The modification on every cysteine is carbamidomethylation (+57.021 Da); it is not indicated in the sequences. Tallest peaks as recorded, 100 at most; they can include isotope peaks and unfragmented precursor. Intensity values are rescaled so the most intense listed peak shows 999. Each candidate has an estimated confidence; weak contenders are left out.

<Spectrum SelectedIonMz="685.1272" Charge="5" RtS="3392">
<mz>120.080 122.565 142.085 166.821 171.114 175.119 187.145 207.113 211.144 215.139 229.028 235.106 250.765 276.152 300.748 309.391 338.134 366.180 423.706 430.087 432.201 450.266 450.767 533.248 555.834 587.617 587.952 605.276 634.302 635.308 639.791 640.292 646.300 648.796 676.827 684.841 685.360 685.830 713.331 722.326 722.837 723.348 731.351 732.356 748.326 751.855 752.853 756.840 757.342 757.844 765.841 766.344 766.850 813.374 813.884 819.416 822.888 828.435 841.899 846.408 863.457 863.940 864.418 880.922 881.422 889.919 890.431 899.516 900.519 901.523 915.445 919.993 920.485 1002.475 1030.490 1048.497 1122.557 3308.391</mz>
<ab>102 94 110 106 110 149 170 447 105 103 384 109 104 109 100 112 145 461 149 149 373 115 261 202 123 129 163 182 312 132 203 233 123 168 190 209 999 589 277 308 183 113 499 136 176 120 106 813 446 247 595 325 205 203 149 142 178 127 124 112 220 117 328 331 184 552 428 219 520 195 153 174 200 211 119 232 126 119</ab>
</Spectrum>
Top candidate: SFSSGLHHSLSSSESLPGSPTHSLSPSPTTPCR
Probability: 90%
Modifications: only the fixed ones
Matched intensity: 46%
Cleavages seen: 11 of 32
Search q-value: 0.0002
Observed mass: 3420.600 Da
Matched peaks:
| m/z | ion |
|---|---|
| 175.119 | y1 |
| 432.201 | y3 |
| 533.248 | y4 |
| 634.302 | y5 |
| 731.351 | y6 |
| 366.180 | y6²⁺ |
| 915.445 | y8 |
| 1002.475 | y9 |
| 889.919 | y17²⁺ |
| 235.106 | b2 |
| 722.326 | b14²⁺ |
| 765.841 | b15²⁺ |
| 713.331 | y6-H2O |
| 880.922 | y17-H2O²⁺ |
| 605.276 | b12-H2O²⁺ |
| 648.796 | b13-H2O²⁺ |
| 756.840 | b15-H2O²⁺ |
| 813.374 | b16-H2O²⁺ |
| 207.113 | a2 |
| 171.114 | internal GL |
| 211.144 | internal LP |
| 120.080 | Imm-F |
| 635.308 | y5 iso1 |
| 732.356 | y6 iso1 |
| 757.342 | b15-H2O²⁺ iso1 |
| 757.844 | b15-H2O²⁺ iso2 |
| 766.344 | b15²⁺ iso1 |
| 766.850 | b15²⁺ iso2 |
| 881.422 | y17-H2O²⁺ iso1 |

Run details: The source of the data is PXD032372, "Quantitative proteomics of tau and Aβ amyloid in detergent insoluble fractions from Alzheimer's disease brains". Species: Homo sapiens. Sample details: material: frontal cortex; clinical group: Alzheimer's disease. Protein digestion was performed with trypsin. Acquired on Orbitrap Eclipse with HCD.